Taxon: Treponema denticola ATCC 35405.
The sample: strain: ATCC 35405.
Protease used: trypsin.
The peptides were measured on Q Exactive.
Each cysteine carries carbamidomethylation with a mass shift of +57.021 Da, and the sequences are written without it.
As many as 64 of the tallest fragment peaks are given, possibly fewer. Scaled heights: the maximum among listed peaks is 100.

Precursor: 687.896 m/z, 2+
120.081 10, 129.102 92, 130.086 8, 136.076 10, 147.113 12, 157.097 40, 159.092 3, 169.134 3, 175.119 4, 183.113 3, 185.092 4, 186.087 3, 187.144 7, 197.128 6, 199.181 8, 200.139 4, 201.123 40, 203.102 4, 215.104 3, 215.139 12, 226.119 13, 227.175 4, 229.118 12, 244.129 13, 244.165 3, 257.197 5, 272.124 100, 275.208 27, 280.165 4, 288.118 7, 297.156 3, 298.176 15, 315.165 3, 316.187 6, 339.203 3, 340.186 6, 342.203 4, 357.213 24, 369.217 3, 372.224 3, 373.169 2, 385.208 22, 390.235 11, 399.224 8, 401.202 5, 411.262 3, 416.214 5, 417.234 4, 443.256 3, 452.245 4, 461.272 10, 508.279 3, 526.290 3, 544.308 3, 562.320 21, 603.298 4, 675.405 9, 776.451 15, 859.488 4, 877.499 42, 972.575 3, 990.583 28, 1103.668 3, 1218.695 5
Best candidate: GVDIITTITADKK
Posterior probability: 99%
Formula: C60H107N15O21
Explained intensity: 86%
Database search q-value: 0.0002
Source protein: Ornithine cyclodeaminase (arcB, Q73J22)
Taxon: Treponema denticola
Stretches of unproven order: G1-V2
Peak labels: 129.10 a2, 130.09 y1-NH3, 147.11 y1, 157.10 b2, 185.09 int(TT-H2O), 187.14 int(IT-CO), 197.13 int(IT-H2O), 199.18 int(II-CO), 201.12 int(DI-CO), 203.10 int(TT), 215.10 int(VD), 215.14 int(IT), 227.18 int(II), 229.12 int(DI), 244.13 a3, 257.20 y2-H2O, 272.12 b3, 275.21 y2, 288.12 int(TAD), 298.18 int(ITT-H2O), 315.17 int(ADK), 316.19 int(ITT), 342.20 int(DII), 357.21 a4, 372.22 y3-H2O, 385.21 b4, 390.24 y3, 401.20 int(ITAD), 416.21 int(TADK), 417.23 int(TTIT), 443.26 y4-H2O, 461.27 y4, 544.31 y5-H2O, 562.32 y5, 675.41 y6, 776.45 y7, 859.49 y8-H2O, 877.50 y8, 972.58 y9-H2O, 990.58 y9, 1103.67 y10, 1218.70 y11